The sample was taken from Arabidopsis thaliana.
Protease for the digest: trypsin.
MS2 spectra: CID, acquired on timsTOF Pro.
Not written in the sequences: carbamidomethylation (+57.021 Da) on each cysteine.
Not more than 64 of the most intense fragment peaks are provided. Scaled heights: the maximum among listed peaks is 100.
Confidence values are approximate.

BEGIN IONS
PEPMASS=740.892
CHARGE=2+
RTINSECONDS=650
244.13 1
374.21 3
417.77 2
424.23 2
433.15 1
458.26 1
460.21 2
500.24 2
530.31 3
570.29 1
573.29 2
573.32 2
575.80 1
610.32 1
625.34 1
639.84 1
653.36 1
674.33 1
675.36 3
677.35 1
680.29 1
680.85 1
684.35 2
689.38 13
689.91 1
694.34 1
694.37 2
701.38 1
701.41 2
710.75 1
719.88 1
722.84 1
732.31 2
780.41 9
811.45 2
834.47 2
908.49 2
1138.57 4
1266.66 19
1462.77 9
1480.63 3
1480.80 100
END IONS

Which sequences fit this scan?
1. LTKDDKSYGVAQR, high

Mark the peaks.
  374.21 y3+
  458.26 b4+
  530.31 y5+
  573.29 b5+
  684.35 y12++
  701.38 b6+
  780.41 y7+
  908.49 y8+
  1138.57 y10+
  1266.66 y11+

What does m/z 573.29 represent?
The peak at m/z 573.29 is assigned to b5+, which represents the first 5 residues (LTKDD), charge 1+.

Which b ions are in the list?
b4, b5 and b6.

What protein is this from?
Small ribosomal subunit protein RACK1x (RACK1C, Q9LV28), residues 45 to 57.